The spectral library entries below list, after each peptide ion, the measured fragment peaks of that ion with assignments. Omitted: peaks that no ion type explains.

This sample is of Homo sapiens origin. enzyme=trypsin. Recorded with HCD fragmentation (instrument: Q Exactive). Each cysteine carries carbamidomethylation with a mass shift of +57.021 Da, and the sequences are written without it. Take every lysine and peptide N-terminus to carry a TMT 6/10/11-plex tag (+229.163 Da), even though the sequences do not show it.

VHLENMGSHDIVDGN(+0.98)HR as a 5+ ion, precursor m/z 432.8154
102.055	5 (imm(E))
104.053	6 (imm(M))
110.071	99 (imm(H))
112.087	5 (imm(R-NH3))
156.593	19 (y2^2+)
158.092	7 (y1-NH3)
175.119	45 (y1)
197.103	4 (int(SH-CO))
205.593	7 (y3-NH3^2+)
207.087	4 (int(SH-H2O))
214.106	9 (y3^2+)
225.098	8 (int(SH))
230.170	40 (whole tag)
233.653	17 (b2^2+)
242.617	6 (y4^2+)
253.093	20 (int(HD))
282.120	4 (int(GSH))
290.195	8 (b3^2+)
294.168	8 (y2-H2O)
295.151	9 (y2-NH3)
301.244	17 (a1)
312.178	100 (y2)
329.239	49 (b1)
340.126	7 (int(SHD))
354.717	20 (b4^2+)
397.147	13 (int(GSHD))
411.738	43 (b5^2+)
438.304	11 (a2)
450.555	13 (b10^3+)
466.216	5 (y4-H2O)
466.299	78 (b2)
477.258	4 (b6^2+)
484.227	15 (y4)
505.769	8 (b7^2+)
540.279	6 (b8-H2O^2+)
579.383	8 (b3)
581.244	4 (y5-H2O)
599.255	12 (y5)
675.329	5 (b10^2+)
698.324	5 (y6)
708.427	4 (b4)
822.469	5 (b5)
Confidence in the match: confident